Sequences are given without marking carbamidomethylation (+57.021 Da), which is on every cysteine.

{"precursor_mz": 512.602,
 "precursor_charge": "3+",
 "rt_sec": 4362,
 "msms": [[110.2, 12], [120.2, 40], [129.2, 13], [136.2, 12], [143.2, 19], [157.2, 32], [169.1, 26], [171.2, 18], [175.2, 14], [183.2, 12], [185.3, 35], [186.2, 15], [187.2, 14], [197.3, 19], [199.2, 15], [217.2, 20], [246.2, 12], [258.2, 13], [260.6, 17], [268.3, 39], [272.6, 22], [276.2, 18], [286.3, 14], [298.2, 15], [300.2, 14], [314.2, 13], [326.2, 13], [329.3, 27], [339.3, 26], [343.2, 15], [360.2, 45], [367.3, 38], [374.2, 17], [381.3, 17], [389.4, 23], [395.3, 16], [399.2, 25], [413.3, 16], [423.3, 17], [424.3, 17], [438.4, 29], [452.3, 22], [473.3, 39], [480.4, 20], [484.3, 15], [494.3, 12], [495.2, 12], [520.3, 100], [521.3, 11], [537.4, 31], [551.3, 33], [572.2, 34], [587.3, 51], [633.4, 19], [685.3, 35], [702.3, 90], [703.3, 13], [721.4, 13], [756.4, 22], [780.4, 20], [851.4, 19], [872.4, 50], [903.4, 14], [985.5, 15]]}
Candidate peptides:
#1 STHM[+15.9949]VLAFLPFEK	0.99
Formula: C72H110N16O19S | Calculated mass: 1534.7854 Da | Matched intensity: 33% | Backbone bonds with an ion: 9 of 12 | Observed mass: 1534.784 Da | Order not fixed by the main ion series: S1-H3, E12-K13
Peak assignments: 520.3 -> y4; 120.2 -> immonium F; 473.3 -> b4; 685.3 -> b6; 572.2 -> b5; 452.3 -> b8^2; 756.4 -> b7; 780.4 -> y6; 851.4 -> y7; 633.4 -> y5; 276.2 -> y2; 260.6 -> y4^2; 423.3 -> y3; 343.2 -> b6^2; 298.2 -> a3; 903.4 -> b8; 326.2 -> b3; 258.2 -> y2-H2O; 110.2 -> immonium H; 521.3 -> y4 M+1

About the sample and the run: Organism: Salmonella phage SPN3US. Recorded for this sample: material: cells; medium: M9CA medium with glucose. Protease for the digest: trypsin. The instrument used was Orbitrap Fusion Lumos. Fragment masses are of low resolution, good to about 0.5 m/z.